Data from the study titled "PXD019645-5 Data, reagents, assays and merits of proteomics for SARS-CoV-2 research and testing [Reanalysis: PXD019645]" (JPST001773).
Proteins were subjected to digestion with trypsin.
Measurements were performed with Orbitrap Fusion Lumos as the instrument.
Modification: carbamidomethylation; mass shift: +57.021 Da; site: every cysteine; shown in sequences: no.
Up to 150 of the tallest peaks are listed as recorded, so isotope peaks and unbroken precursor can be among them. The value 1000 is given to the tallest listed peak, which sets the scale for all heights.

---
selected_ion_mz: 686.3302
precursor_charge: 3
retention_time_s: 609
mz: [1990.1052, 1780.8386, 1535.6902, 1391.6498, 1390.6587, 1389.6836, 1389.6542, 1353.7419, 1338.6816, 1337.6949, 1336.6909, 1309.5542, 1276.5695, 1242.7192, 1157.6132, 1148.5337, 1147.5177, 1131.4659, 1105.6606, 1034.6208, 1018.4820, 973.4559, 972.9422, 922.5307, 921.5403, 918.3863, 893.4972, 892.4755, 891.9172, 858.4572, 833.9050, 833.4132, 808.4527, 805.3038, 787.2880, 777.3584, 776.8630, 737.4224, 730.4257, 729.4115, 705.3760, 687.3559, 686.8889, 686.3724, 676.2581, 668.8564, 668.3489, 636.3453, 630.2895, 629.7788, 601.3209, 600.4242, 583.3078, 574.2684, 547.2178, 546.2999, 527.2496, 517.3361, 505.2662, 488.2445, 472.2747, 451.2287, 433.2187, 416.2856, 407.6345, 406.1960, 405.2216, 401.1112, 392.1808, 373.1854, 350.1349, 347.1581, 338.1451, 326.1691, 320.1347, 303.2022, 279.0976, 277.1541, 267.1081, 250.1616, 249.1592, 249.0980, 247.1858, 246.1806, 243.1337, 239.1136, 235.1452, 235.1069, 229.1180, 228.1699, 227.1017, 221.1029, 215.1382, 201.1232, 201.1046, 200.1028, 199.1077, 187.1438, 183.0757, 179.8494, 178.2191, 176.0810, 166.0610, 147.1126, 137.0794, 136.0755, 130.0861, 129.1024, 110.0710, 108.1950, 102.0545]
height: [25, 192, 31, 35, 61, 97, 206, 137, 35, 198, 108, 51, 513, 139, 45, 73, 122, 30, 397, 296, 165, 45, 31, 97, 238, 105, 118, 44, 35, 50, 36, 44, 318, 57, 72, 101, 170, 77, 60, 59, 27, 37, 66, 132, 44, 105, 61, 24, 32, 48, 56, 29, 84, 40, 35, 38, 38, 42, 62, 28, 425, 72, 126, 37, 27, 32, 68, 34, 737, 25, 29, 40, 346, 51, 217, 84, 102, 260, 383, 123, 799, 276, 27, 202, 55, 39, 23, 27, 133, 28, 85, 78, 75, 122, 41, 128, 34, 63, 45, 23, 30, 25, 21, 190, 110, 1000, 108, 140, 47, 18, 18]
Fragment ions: y1 = 147.1126, y2 = 246.1806, y4 = 472.2747, y5 = 601.3209, y6 = 729.4115, y7 = 858.4572, y8 = 1018.4820, y9 = 1147.5177, y9^2 = 574.2684, y10 = 1276.5695, y11 = 1389.6542, y12^2 = 776.8630, y13^2 = 833.4132, y14 = 1780.8386, b2 = 277.1541, b3 = 392.1808, b4 = 505.2662, y1-H2O = 129.1024, y1-NH3 = 130.0861, y2-H2O = 228.1699, y5-H2O = 583.3078, y10-H2O^2 = 629.7788, y12-NH3 = 1535.6902, a2 = 249.1592, int(EP-CO) = 199.1077, int(DL-CO) = 201.1232, int(IE-CO) = 215.1382, int(EP) = 227.1017, int(DL) = 229.1180, int(IE) = 243.1337, int(YD) = 279.0976, int(PEV) = 326.1691, int(YIE) = 406.1960, int(ECEK) = 547.2178, immonium E = 102.0545, immonium Y = 136.0755, immonium Y isotope = 137.0794, y2 isotope = 247.1858, a2 isotope = 250.1616, y12^2 isotope = 777.3584, y11 isotope = 1390.6587
Interpretation: LYDLYIEECEKEPEVK
Estimated confidence: 99%
Other contenders: none in contention
Modifications: only the fixed ones; Chemical formula: C92H141N19O32S; Theoretical neutral mass: 2055.9711 Da; Intensity explained: 53%; Bond coverage: 13 of 15; Stretches of unproven order: L1-Y2, P13-E14